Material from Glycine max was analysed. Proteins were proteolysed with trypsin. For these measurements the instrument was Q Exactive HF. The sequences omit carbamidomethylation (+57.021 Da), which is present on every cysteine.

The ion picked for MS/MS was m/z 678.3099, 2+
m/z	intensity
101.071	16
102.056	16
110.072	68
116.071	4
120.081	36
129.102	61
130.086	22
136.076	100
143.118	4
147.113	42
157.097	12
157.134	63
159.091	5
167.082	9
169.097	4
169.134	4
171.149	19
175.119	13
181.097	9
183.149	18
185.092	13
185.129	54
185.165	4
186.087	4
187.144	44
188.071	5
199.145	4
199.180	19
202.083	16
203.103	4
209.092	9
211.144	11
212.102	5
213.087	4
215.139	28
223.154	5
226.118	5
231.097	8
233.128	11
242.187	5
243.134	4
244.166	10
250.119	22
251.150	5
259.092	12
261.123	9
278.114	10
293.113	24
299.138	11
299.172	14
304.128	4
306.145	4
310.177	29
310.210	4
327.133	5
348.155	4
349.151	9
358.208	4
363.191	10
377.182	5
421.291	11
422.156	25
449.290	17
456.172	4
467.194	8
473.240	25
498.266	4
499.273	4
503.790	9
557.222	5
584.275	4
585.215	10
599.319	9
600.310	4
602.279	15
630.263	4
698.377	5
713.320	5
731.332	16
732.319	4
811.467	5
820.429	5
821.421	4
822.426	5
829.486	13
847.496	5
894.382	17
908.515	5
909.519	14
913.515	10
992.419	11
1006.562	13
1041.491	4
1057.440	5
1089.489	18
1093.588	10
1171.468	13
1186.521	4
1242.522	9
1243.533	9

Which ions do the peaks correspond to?
136.08 → imm(Y)
157.13 → a2
129.10 → y1-H2O
185.13 → b2
147.11 → y1
310.18 → y2
422.16 → int(YEE)
473.24 → y3
130.09 → y1-NH3
894.38 → y6
731.33 → y5
102.06 → imm(E)
602.28 → y4
299.17 → b3
585.22 → int(YYEE)
1243.53 → y9 M+1
1242.52 → y9
349.15 → int(ANY)
713.32 → y5-H2O
1057.44 → y7
584.28 → y4-H2O

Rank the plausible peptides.
IANYYEEYYK
How sure: 99%

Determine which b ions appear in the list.
b2 and b3.

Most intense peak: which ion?
m/z 136.076 is identified as imm(Y), representing the immonium ion of tyrosine.

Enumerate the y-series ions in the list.
y1, y2, y3, y4, y5, y6, y7 and y9.

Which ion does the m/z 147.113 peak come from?
m/z 147.113 corresponds to y1, i.e. the last residue (K), charge 1+.